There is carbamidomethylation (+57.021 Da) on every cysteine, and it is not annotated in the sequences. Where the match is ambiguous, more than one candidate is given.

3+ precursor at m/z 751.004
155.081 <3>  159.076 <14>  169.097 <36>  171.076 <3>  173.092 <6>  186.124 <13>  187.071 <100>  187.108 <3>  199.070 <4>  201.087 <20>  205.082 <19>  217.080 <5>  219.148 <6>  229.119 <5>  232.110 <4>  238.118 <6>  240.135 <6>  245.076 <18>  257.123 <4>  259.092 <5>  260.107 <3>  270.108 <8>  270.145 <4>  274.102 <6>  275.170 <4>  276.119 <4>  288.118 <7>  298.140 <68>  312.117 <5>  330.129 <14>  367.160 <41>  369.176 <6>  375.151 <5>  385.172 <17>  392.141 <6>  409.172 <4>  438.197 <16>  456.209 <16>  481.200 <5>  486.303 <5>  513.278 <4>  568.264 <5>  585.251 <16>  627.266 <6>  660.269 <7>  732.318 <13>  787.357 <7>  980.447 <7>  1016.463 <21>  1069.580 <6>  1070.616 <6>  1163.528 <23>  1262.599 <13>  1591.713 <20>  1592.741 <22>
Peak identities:
- 169.097: b2-NH3
- 186.124: b2
- 187.071: y2-H2O
- 205.082: y2
- 240.135: int APA
- 257.123: int QGA
- 270.108: int AES-H2O
- 274.102: int SAD
- 276.119: y3
- 288.118: int AES
- 298.140: int EAP
- 312.117: int EEA-H2O
- 330.129: int EEA
- 369.176: int EAPA
- 375.151: int TSAD
- 385.172: int PAES
- 456.209: int PAESA
- 513.278: b6
- 585.251: int PAESAE
- 787.357: b16-H2O^2+
- 1016.463: b11
- 1163.528: b12
- 1262.599: b13
- 1591.713: b16
Best match: GKQGAATSADEFVEEAPAESAEG, fairly high
Modified residues: none
Elemental formula: C93H143N25O40
Calculated monoisotopic mass: 2249.9924 Da
Explained intensity: 63%
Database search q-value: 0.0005
Organism: Pseudomonas aeruginosa
Measured neutral mass: 2249.990 Da

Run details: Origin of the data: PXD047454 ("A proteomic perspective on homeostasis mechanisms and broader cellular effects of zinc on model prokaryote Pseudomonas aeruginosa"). Origin (species): Pseudomonas aeruginosa PAO1. Recorded for this sample: material: cells; medium: M9 minimal medium; time: 16 h (mid-log phase). The digest was prepared with trypsin. The peptides were measured on Q Exactive.